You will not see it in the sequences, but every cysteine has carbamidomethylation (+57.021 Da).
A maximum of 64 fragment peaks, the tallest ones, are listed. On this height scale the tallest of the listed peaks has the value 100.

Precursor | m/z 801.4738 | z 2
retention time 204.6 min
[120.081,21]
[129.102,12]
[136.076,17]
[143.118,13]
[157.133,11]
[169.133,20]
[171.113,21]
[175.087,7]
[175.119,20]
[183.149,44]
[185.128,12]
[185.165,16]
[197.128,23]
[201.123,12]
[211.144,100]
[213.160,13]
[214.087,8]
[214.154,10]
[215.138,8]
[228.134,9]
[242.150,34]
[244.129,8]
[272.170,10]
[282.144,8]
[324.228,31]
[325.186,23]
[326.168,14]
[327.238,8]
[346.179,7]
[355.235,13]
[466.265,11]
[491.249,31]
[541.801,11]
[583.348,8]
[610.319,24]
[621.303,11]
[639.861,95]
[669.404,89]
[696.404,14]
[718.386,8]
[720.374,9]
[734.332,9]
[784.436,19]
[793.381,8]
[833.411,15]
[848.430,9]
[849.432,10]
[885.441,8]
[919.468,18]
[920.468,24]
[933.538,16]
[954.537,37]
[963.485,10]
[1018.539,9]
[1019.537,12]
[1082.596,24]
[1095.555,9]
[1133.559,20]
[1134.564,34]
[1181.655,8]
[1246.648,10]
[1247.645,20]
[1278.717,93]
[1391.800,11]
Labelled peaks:
m/z 175.119: y1 +R
m/z 346.179: y3 +NG
m/z 669.404: y6 +PLL
m/z 784.436: y7 +D
m/z 954.537: y9 +GL
m/z 1082.596: y10 +Q
m/z 541.801: y10^2
m/z 1181.655: y11 +V
m/z 1278.717: y12 +P
m/z 639.861: y12^2
m/z 1391.800: y13 +I
m/z 696.404: y13^2
m/z 211.144: b2 +LP
m/z 324.228: b3 +I
m/z 933.538: b9
m/z 183.149: a2
m/z 143.118: int GL-CO
m/z 169.133: int PV-CO
m/z 171.113: int GL
m/z 197.128: int PV
m/z 228.134: int VQ
m/z 325.186: int PVQ
m/z 326.168: int LDP
m/z 610.319: int PVQGLD
Assignment: LPIPVQGLDPLLNGR 99%
PTMs: none; Elemental formula: C73H124N20O20; Theoretical neutral mass: 1600.9301 Da; Matched intensity: 59%; Precursor neutral mass: 1600.933 Da

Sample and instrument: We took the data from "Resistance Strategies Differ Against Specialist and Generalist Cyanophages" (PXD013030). Conditions of this sample: organism: Synechococcus; treatment: cyanophage infection. Protein cleavage by trypsin. The mass spectrometer used was Q Exactive, with HCD as the fragmentation method.